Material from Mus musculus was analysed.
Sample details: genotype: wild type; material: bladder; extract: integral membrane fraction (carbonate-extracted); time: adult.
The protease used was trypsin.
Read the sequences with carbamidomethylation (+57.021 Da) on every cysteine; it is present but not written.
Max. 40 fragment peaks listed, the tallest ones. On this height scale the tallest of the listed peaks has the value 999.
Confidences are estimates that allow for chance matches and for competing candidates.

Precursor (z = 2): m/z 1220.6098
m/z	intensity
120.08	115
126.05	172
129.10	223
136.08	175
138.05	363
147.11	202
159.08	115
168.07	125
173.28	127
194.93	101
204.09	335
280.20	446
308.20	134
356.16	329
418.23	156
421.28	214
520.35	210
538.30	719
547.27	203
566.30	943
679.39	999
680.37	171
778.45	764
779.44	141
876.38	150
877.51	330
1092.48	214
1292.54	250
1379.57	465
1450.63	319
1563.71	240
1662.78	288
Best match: (-17.03)-QFPPILVVLASAESEDDVEEAAK
Conf.: 99%
Lower-ranked matches: none
Mods: cyclisation to pyroglutamate on the N-terminus
Calculated monoisotopic mass: 2439.2057 Da
Precursor error: -0.3 ppm
Share of listed intensity explained: 78%
Backbone bonds with an ion: 13 of 22
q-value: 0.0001
Precursor neutral mass: 2439.205 Da
Matched peaks: 120.08 imm F, 129.10 y1-H2O, 147.11 y1, 159.08 internal AS, 308.20 internal PPI, 356.16 b3, 418.23 y4, 421.28 internal PPIL, 520.35 internal PPILV, 538.30 a5, 547.27 y5, 566.30 b5, 679.39 b6, 778.45 b7, 876.38 y8, 877.51 b8, 1092.48 y10, 1292.54 y12, 1379.57 y13, 1450.63 y14, 1563.71 y15, 1662.78 y16